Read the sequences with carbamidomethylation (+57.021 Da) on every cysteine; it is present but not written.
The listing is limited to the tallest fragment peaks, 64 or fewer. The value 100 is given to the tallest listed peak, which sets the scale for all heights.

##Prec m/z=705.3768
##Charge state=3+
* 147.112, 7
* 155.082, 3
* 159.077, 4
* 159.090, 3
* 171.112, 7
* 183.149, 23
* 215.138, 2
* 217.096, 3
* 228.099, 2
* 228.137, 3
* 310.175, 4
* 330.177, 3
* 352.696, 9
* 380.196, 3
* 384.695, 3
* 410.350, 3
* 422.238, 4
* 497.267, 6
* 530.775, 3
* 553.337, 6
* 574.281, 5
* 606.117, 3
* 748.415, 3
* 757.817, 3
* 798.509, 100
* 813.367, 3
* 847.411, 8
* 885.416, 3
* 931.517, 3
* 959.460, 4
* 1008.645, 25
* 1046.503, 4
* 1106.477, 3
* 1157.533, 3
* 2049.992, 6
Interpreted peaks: y1 (147.112), int. PG (155.082), int. GT (159.077), b2 (171.112), b6-18 (497.267), int. PGVSVL (553.337), y8 (798.509), b9-18 (813.367), y10 (1008.645), b12 (1106.477)
Best match: AVSGTVSDNAGM(ox)PLPGVSVLVK (possible)
Measured neutral mass: 2113.109 Da

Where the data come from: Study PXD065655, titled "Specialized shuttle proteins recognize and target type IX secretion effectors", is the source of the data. The material is from Flavobacterium johnsoniae. Experimental condition: strain: CJ1827 (streptomycin-resistant derivative of ATCC 17061); material: cell lysate; medium: Casitone Yeast Extract (CYE); extract: anti-GFP co-immunoprecipitation after DSSO cross-linking. The peptides come from proteins digested with trypsin. MS/MS acquired on Q Exactive Plus. Multiply charged fragments may be listed at their singly charged m/z, since the data were charge-deconvoluted.